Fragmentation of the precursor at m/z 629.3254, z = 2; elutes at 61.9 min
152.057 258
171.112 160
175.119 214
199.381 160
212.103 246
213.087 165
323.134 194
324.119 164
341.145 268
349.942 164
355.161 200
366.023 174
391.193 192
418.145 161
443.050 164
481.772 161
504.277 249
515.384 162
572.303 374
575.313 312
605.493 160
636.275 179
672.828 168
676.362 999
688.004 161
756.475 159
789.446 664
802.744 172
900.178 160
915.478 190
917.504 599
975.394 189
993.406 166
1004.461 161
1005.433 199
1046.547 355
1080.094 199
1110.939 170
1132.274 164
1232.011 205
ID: NPEQLTALTDR (99%)
Modified residues: none
Formula: C52H88N16O20
Precursor error: +0.1 ppm
Bond coverage: 9 of 10
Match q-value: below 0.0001
Protein match: Threonine dehydratase (CHLRE_02g073200v5, A0A2K3DZY2)
Residues: 493-503
Taxon: Chlamydomonas reinhardtii
Neutral mass: 1256.636 Da
Stretches of unproven order: T9-D10
Explained peaks:
  175.119 y1
  212.103 b2
  323.134 b3-H2O
  324.119 b3-NH3
  341.145 b3
  355.161 int. PEQ
  391.193 y3
  504.277 y4
  572.303 y10++
  575.313 y5
  676.362 y6
  789.446 y7
  917.504 y8
  1046.547 y9

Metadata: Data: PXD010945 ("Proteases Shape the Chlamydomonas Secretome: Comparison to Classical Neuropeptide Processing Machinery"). The sample was taken from Chlamydomonas reinhardtii. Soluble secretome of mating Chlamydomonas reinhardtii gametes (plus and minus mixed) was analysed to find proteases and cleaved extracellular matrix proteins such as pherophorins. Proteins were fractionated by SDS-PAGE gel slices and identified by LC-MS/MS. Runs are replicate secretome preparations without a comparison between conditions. Conditions of this sample: material: soluble secretome of mating gametes; extract: SDS-PAGE gel slice, tryptic digest. Cleavage enzyme: trypsin. Data acquired on Orbitrap Fusion.